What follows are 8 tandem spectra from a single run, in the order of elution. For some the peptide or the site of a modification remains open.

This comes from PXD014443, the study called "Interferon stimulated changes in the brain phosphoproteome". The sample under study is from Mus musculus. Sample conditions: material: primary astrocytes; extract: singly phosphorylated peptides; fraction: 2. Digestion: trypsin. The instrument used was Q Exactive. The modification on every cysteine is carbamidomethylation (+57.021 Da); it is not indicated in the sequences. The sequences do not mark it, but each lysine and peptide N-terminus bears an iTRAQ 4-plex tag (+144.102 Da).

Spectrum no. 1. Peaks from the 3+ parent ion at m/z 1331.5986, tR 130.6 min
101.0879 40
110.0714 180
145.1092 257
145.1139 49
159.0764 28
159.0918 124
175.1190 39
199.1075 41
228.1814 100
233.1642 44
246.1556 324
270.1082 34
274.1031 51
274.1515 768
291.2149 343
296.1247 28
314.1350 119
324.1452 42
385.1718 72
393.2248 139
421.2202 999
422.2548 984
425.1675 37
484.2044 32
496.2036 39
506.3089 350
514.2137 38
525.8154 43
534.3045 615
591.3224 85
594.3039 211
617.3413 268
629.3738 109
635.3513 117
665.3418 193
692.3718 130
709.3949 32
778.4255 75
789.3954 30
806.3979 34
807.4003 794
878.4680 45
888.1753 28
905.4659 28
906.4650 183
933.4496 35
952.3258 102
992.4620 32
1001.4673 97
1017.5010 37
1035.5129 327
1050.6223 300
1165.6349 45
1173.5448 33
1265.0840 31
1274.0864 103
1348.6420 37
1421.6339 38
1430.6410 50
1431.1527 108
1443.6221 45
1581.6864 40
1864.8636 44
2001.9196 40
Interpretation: EFITGDVEPTDAESAWHS(+79.97)ENEEEDKLAGDMK with an M+1 precursor [0.90]
Modified residues: phosphorylation on S18; Taxon: Mus musculus
Interpreted peaks: [(110.07, "immonium H"), (145.11, "intact tag"), (159.08, "int. TG"), (159.09, "immonium W"), (199.11, "int. PT"), (246.16, "a1"), (274.10, "int. TGD"), (274.15, "b1"), (291.21, "y1"), (296.12, "int. PTD-H2O"), (314.14, "int. PTD"), (324.15, "int. WH"), (385.17, "int. PTDA"), (393.22, "a2"), (421.22, "b2"), (422.25, "y2"), (506.31, "a3"), (514.21, "int. PTDAE"), (525.82, "y7^2"), (534.30, "b3"), (594.30, "y4"), (617.34, "b4-H2O"), (635.35, "b4"), (665.34, "y5"), (692.37, "b5"), (778.43, "y6"), (789.40, "b6-H2O"), (807.40, "b6"), (878.47, "a7"), (906.47, "b7"), (1001.47, "y15-H3PO4^2"), (1017.50, "b8-H2O"), (1035.51, "b8"), (1050.62, "y7"), (1173.54, "y18-H3PO4^2"), (1348.64, "b11")]

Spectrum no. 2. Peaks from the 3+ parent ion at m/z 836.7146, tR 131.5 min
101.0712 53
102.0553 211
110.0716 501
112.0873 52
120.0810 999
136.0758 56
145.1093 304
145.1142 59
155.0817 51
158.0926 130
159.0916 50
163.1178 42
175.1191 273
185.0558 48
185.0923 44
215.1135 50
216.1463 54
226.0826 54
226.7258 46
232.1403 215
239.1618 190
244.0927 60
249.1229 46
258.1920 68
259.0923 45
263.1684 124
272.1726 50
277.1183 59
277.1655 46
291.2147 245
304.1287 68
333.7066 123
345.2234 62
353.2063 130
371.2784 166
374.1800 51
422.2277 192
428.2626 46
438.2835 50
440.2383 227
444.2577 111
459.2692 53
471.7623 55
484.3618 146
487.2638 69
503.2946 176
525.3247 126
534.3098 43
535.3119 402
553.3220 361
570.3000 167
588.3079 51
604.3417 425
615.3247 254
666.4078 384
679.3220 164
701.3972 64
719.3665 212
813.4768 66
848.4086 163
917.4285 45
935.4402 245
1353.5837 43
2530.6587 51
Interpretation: AHSLLFENSDS(+79.97)FSEDTGTLGR with an M+1 precursor [0.55]; alternatively AHSLLFENS(+79.97)DSFSEDTGTLGR with an M+1 precursor [0.35]; alternatively AHSLLFENSDSFS(+79.97)EDTGTLGR with an M+1 precursor [0.05]
Localization is not certain.
Taxon: Mus musculus
Interpreted peaks (top candidate): [(102.06, "immonium E"), (110.07, "immonium H"), (112.09, "immonium R-NH3"), (120.08, "immonium F"), (145.11, "intact tag"), (158.09, "y1-NH3"), (175.12, "y1"), (215.11, "y2-NH3"), (216.15, "b1"), (226.08, "int. EN-H2O"), (232.14, "y2"), (244.09, "int. EN"), (249.12, "int. FE-CO"), (277.12, "int. FE"), (277.17, "b4^2"), (333.71, "b5^2"), (345.22, "y3"), (353.21, "b2"), (422.23, "b3-H2O"), (428.26, "y4-H2O"), (440.24, "b3"), (471.76, "b7^2"), (503.29, "y5"), (525.32, "a4"), (535.31, "b4-H2O"), (553.32, "b4"), (604.34, "y6"), (666.41, "b5"), (719.37, "y7"), (813.48, "b6"), (848.41, "y8"), (917.43, "y9-H2O"), (935.44, "y9"), (1353.58, "y13-H3PO4")]

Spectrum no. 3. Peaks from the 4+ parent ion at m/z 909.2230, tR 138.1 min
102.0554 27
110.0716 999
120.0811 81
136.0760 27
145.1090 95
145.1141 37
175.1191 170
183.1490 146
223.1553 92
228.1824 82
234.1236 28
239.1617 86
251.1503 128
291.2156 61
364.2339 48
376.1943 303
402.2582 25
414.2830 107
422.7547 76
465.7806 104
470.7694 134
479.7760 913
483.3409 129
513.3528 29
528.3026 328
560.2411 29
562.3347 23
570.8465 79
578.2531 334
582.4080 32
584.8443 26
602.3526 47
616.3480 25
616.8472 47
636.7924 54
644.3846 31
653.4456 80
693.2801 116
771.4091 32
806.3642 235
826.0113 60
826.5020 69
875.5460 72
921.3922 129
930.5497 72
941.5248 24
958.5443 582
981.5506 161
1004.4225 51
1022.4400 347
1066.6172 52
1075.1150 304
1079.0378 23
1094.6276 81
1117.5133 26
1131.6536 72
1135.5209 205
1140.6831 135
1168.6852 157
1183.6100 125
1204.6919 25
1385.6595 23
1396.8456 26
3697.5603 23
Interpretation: TRLEISNPIPIKVAS(+79.97)GSDLHLTDIDSDSNR with an M+2 precursor [0.60]; alternatively TRLEISNPIPIKVASGS(+79.97)DLHLTDIDSDSNR with an M+2 precursor [0.40]
Localization is not certain.
Taxon: Mus musculus
Interpreted peaks (top candidate): [(102.06, "immonium E"), (110.07, "immonium H"), (145.11, "intact tag"), (175.12, "y1"), (223.16, "int. LH-CO"), (251.15, "int. LH"), (364.23, "int. LHL"), (376.19, "y3"), (402.26, "b2"), (422.75, "b6^2"), (470.77, "b7-H2O^2"), (479.78, "b7^2"), (483.34, "int. PIK"), (528.30, "b8^2"), (560.24, "y5-H2O"), (578.25, "y5"), (582.41, "int. PIKV"), (584.84, "b9^2"), (636.79, "y11^2"), (644.38, "b4"), (653.45, "int. PIKVA"), (693.28, "y6"), (806.36, "y7"), (826.01, "b12^2"), (875.55, "b13^2"), (921.39, "y8"), (930.55, "a7"), (941.52, "b7-NH3"), (958.54, "b7"), (1004.42, "y9-H2O"), (1022.44, "y9"), (1075.12, "b18-H3PO4^2"), (1117.51, "y10-H2O"), (1131.65, "b19-H3PO4^2"), (1135.52, "y10"), (1140.68, "a9"), (1168.69, "b9"), (1183.61, "y21-H3PO4^2"), (1385.66, "y12")]

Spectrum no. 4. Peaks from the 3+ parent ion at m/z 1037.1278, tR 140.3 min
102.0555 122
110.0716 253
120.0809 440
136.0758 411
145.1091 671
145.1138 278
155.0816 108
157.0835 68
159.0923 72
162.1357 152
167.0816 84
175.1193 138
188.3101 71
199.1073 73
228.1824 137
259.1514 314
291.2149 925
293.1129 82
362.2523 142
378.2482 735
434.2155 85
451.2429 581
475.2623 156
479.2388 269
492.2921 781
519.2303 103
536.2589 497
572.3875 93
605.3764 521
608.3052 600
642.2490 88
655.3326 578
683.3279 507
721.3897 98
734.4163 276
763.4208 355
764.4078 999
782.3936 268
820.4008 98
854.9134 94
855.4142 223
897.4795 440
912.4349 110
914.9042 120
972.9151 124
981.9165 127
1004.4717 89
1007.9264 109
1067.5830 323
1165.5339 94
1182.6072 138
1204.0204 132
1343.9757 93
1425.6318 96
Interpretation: NGYGFVEFEDS(+79.97)RDADDAVYELNSK with an M+1 precursor [0.99]
Modified residues: phosphorylation on S11; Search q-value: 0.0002; Taxon: Mus musculus
Interpreted peaks: [(102.06, "immonium E"), (120.08, "immonium F"), (136.08, "immonium Y"), (145.11, "intact tag"), (259.15, "b1"), (291.21, "y1"), (293.11, "int. YE"), (378.25, "y2"), (451.24, "a3"), (475.26, "y3-NH3"), (479.24, "b3"), (492.29, "y3"), (519.23, "b4-NH3"), (536.26, "b4"), (605.38, "y4"), (655.33, "a5"), (683.33, "b5"), (734.42, "y5"), (782.39, "b6"), (820.40, "y13^2"), (854.91, "y14-H3PO4^2"), (855.41, "y14-H3PO4^2 M+1"), (897.48, "y6"), (912.43, "y15-H3PO4^2"), (914.90, "b15-H3PO4^2"), (1007.93, "b17-H3PO4^2"), (1067.58, "y8"), (1182.61, "y9"), (1425.63, "y23^2")]

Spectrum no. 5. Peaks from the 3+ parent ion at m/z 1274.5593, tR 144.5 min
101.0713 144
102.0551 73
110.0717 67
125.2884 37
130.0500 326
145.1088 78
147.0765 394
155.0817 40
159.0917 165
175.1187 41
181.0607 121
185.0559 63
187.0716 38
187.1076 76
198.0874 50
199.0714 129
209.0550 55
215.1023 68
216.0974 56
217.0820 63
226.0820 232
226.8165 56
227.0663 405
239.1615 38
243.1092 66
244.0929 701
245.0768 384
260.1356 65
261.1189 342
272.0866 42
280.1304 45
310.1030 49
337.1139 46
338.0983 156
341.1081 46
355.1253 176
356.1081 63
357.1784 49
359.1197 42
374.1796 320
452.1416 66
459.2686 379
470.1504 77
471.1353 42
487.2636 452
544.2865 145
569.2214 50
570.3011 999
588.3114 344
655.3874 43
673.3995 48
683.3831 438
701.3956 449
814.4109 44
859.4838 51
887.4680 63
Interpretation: DNLTLWT(+79.97)SDMQGDGEEQNKEALQDVEDENQ with an M+2 precursor [0.40]; alternatively DNLTLWTS(+79.97)DMQGDGEEQNKEALQDVEDENQ with an M+2 precursor [0.40]
Localization is not certain.
Interpreted peaks (top candidate): [(101.07, "immonium Q"), (102.06, "immonium E"), (130.05, "y1-NH3"), (145.11, "intact tag"), (147.08, "y1"), (159.09, "immonium W"), (187.07, "int. GE"), (187.11, "int. DV-CO"), (215.10, "int. DV"), (217.08, "int. ED-CO"), (227.07, "int. ED-H2O"), (243.11, "y2-H2O"), (244.09, "y2-NH3"), (245.08, "int. ED"), (260.14, "b1"), (261.12, "y2"), (341.11, "int. DEN-H2O"), (357.18, "int. LQD"), (359.12, "int. DEN"), (374.18, "b2"), (459.27, "a3"), (487.26, "b3"), (570.30, "b4-H2O"), (588.31, "b4"), (673.40, "a5"), (683.38, "b5-H2O"), (701.40, "b5"), (859.48, "a6"), (887.47, "b6")]

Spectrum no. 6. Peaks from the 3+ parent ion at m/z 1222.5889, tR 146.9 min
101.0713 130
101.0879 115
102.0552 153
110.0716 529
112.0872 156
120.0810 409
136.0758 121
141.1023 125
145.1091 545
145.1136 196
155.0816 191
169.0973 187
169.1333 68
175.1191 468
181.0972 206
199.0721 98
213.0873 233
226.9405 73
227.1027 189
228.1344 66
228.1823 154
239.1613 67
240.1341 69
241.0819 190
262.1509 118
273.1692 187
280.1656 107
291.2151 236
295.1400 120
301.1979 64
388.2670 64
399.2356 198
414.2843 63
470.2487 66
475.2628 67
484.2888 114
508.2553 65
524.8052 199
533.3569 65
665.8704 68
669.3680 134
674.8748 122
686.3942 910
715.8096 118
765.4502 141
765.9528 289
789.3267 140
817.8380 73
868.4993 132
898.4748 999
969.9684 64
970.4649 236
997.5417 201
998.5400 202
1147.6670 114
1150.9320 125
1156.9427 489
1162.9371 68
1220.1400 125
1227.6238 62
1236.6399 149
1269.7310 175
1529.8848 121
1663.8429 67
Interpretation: QQS(+79.97)TGS(+79.97)DRLSQTPESLDFLKVPDQGVAGVR with an M+2 precursor [0.15]; alternatively QQS(+79.97)TGSDRLSQT(+79.97)PESLDFLKVPDQGVAGVR with an M+2 precursor [0.15]; alternatively QQS(+79.97)TGSDRLS(+79.97)QTPESLDFLKVPDQGVAGVR with an M+2 precursor [0.15]; alternatively QQS(+79.97)T(+79.97)GSDRLSQTPESLDFLKVPDQGVAGVR with an M+2 precursor [0.10]
Localization is not certain.
Interpreted peaks (top candidate): [(101.07, "immonium Q"), (102.06, "immonium E"), (112.09, "immonium R-NH3"), (120.08, "immonium F"), (145.11, "intact tag"), (175.12, "y1"), (228.13, "int. GVA"), (273.17, "b1"), (470.25, "b3-H3PO4"), (484.29, "y5-NH3"), (533.36, "int. FLK"), (669.37, "y7-NH3"), (686.39, "y7"), (765.45, "y13^2"), (765.95, "y13^2 M+1"), (898.47, "y9"), (997.54, "y10"), (998.54, "y10 M+1"), (1269.73, "y11"), (1529.88, "y13")]

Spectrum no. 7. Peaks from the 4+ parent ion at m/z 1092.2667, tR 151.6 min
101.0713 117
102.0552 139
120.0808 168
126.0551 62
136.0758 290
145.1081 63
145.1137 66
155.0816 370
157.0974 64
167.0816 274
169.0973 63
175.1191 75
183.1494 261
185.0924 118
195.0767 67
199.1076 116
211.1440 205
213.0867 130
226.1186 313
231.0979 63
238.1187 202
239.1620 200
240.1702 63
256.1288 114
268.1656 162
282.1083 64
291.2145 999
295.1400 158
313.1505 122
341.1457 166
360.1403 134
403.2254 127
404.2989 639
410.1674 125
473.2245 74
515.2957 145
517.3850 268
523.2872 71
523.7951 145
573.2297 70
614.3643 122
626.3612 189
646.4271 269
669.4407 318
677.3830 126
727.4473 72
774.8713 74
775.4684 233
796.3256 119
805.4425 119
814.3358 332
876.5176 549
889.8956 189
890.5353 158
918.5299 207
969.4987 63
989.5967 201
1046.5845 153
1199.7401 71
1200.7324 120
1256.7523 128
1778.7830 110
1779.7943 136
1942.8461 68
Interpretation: RTFQQIQEEEDDDYPGSYS(+79.97)PQDPSAGPLLTEELIK with an M+2 precursor [0.55]; alternatively RTFQQIQEEEDDDYPGS(+79.97)YSPQDPSAGPLLTEELIK with an M+2 precursor [0.15]; alternatively RTFQQIQEEEDDDYPGSYSPQDPS(+79.97)AGPLLTEELIK with an M+2 precursor [0.10]
Localization is not certain.
Interpreted peaks (top candidate): [(101.07, "immonium Q"), (102.06, "immonium E"), (120.08, "immonium F"), (136.08, "immonium Y"), (145.11, "intact tag"), (155.08, "int. PG"), (157.10, "int. PS-CO"), (167.08, "int. PS-H2O"), (183.15, "int. PL-CO"), (185.09, "int. PS"), (211.14, "int. PL"), (213.09, "int. DP"), (226.12, "int. PQ"), (231.10, "int. TE"), (238.12, "int. PSA-H2O"), (256.13, "int. PSA"), (268.17, "int. GPL"), (291.21, "y1"), (313.15, "int. PSAG"), (341.15, "int. PQD"), (360.14, "int. TEE"), (403.23, "b5^2"), (404.30, "y2"), (473.22, "int. LTEE"), (517.39, "y3"), (523.29, "int. PSAGPL"), (523.80, "b7^2"), (646.43, "y4"), (677.38, "b4"), (774.87, "b11^2"), (775.47, "y5"), (805.44, "b5"), (876.52, "y6"), (889.90, "b13^2"), (890.54, "a6"), (918.53, "b6"), (989.60, "y7"), (1046.58, "b7"), (1199.74, "y9"), (1256.75, "y10"), (1778.78, "b13"), (1779.79, "b13 M+1")]

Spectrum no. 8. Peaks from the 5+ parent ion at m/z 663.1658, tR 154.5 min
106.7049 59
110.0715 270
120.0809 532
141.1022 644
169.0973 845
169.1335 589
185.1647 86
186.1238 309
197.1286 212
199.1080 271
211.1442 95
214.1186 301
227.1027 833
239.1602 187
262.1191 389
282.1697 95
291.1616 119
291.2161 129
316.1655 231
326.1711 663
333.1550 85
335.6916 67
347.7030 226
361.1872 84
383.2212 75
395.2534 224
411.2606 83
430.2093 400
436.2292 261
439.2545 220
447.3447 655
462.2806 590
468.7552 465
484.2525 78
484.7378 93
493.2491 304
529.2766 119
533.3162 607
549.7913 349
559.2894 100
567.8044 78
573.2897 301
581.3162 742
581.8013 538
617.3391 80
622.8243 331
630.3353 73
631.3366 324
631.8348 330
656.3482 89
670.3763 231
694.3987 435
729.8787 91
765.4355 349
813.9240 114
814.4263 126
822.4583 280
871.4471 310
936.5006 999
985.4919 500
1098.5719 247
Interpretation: HIADLAGNPEVILPVPAFNVINGGSHAGNK with an M+2 precursor [0.98]
Modified residues: only the fixed ones; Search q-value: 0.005
Interpreted peaks: [(110.07, "immonium H"), (120.08, "immonium F"), (141.10, "int. PA-CO"), (169.10, "int. PA"), (169.13, "int. PV-CO"), (186.12, "int. NV-CO"), (197.13, "int. PV"), (199.11, "int. PE-CO"), (211.14, "int. LP"), (214.12, "int. NV"), (227.10, "int. PE"), (262.12, "int. FN"), (282.17, "b1"), (291.16, "b4^2"), (291.22, "y1"), (316.17, "int. PAF"), (326.17, "int. PEV"), (333.16, "int. AFN"), (335.69, "y5^2"), (347.70, "b5^2"), (361.19, "int. FNV"), (383.22, "b6^2"), (395.25, "b2"), (430.21, "int. PAFN"), (436.23, "y8^2"), (439.25, "int. PEVI"), (462.28, "y3"), (468.76, "b8^2"), (484.74, "y9-NH3^2"), (493.25, "y9^2"), (529.28, "int. PAFNV"), (533.32, "y4"), (549.79, "y10^2"), (573.29, "b10-NH3^2"), (581.32, "b4"), (581.80, "b10^2"), (622.82, "b11-NH3^2"), (631.34, "b11^2"), (631.83, "b11^2 M+1"), (656.35, "y12^2"), (670.38, "y5"), (694.40, "b5"), (729.88, "y13^2"), (765.44, "b6"), (813.92, "y15^2"), (814.43, "y7"), (822.46, "b7"), (871.45, "y8"), (936.50, "b8"), (985.49, "y9"), (1098.57, "y10")]